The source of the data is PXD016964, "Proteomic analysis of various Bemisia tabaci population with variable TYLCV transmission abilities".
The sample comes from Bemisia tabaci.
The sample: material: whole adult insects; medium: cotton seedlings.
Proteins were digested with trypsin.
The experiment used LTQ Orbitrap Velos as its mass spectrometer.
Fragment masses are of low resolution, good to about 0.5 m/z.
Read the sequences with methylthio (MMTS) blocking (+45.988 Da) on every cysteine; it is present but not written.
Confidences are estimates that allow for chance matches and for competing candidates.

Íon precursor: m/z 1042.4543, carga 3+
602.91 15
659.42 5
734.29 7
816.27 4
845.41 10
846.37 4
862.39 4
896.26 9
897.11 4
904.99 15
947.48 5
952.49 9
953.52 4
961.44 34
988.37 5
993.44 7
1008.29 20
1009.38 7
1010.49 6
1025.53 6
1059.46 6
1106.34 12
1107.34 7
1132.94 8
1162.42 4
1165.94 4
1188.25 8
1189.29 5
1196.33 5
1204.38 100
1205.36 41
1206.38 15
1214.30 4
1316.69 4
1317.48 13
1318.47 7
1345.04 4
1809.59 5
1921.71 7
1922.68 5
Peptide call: KCEDVLQMLGDQSDAELPVYCDSGYVR [90%]
Molecular formula: C130H205N33O46S5 | Calculated monoisotopic mass: 3124.3320 Da | Share of listed intensity explained: 79% | Backbone bonds with an ion: 10 of 26 | Taxon: Bemisia tabaci | Residues whose order the peaks leave open: K1-L6, G10-E16, P18-V19, C21-S23, Y25-R27
Annotated peaks:
602.91: y(10) 2+
659.42: y(11) 2+
734.29: b(6)
845.41: y(7)
846.37: y(7) iso1
862.39: b(7)
896.26: b(16)-NH3 2+ or b(16)-H2O 2+
904.99: b(16) 2+
952.49: b(17)-H2O 2+
961.44: b(17) 2+
993.44: b(8)
1008.29: y(8)
1009.38: y(8) iso1
1059.46: b(19) 2+
1106.34: b(9)
1196.33: y(21) 2+
1204.38: y(10)
1205.36: y(10) iso1
1316.69: b(23) 2+
1317.48: y(11)
1318.47: y(11) iso1
1345.04: b(24) 2+
1921.71: b(17)
1922.68: b(17) iso1